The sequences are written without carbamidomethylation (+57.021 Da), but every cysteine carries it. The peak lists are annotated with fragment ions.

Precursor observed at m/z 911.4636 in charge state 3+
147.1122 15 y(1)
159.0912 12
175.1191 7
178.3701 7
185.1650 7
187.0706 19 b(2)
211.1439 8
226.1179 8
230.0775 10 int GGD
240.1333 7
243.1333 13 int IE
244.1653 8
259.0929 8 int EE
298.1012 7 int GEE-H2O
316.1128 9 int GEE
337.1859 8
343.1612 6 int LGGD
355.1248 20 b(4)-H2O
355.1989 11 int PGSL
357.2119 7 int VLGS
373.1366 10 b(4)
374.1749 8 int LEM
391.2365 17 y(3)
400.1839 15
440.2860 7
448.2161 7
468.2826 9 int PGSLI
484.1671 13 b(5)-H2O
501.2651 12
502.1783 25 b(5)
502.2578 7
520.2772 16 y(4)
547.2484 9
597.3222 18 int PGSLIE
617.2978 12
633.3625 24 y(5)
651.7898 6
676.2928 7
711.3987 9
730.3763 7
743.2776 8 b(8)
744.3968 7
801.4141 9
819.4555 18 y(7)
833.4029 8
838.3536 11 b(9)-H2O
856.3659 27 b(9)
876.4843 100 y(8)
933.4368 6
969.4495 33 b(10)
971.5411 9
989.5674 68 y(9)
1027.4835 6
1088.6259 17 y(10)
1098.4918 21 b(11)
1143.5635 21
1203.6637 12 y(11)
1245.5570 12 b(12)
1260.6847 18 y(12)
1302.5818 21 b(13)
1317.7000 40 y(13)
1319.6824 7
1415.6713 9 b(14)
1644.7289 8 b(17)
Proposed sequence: EGGEEPGSLIEFGLGGDVLGSVLEMIK (prob. 98%)
Chemical formula: C120H194N28O42S
Precursor mass error: +2.3 ppm
Intensity explained: 74%
Bonds covered: 20 of 26
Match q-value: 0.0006
Precursor neutral mass: 2731.369 Da
Cleavage: one end was not made by the enzyme
Order not shown by the fragments: E1-G2, G3-E4, P6-S8, S21-V22, M25-I26

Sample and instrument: Sample from Arabidopsis thaliana. Cleavage enzyme: trypsin.